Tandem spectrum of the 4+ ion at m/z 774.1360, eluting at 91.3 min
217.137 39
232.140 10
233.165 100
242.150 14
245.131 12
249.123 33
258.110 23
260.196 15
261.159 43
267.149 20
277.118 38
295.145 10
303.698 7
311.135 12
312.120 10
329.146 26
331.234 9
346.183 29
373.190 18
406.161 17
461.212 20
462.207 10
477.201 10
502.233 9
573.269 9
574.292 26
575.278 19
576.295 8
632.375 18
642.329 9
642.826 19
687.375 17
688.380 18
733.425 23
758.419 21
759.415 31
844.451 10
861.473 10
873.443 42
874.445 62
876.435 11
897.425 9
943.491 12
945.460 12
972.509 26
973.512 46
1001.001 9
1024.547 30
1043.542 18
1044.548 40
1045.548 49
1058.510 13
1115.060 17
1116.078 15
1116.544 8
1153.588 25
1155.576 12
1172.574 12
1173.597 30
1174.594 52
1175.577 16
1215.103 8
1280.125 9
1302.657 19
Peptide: IFFEEAQLDDKGNASFKEYQTGPFALK
Confidence in the match: probable, 90%
Modified residues: none | Elemental formula: C143H209N33O44 | Precursor mass error: +0.6 ppm | Cleavages seen: 12 of 26 | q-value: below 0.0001 | Source protein: Hydroxymethylglutaryl-CoA synthase (IGS65_003480, A0AAX1K430) | Protein positions: 350-376 | Taxon: Streptococcus mutans | Precursor neutral mass: 3092.515 Da
Fragment ions: a2 233.17, b2 261.16, y9 1024.55, int EAQ 329.15, y10 1153.59, y7 733.43, y6 632.38, y20 2+ 1115.06, int FEE 406.16, y2 260.20, y19 2+ 1058.51, b25 3+ 945.46, int EAQ-H2O 311.14, y17 2+ 943.49, y8 861.47, int FEEA 477.20, y8-NH3 844.45, y18 2+ 1001.00, y3 331.23
Apparently also in the isolation window: MLQEAVDALIDNGR (2+), giving y2 232.14, b2 245.13, y3 346.18, b3 373.19, y4 461.21, b4 502.23, b5 573.27, y5 574.29, y6 687.38, y7 758.42, y8 873.44, y9 972.51, y10 1043.54

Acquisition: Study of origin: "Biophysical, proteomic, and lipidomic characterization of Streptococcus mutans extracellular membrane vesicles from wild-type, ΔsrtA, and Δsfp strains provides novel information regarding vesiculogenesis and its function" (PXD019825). Origin (species): Streptococcus mutans serotype C. Sample conditions: material: cytoplasmic membrane; medium: Terleckyj defined medium; genotype: srtA deletion. Protease for the digest: trypsin. Analysis was carried out on Q Exactive HF.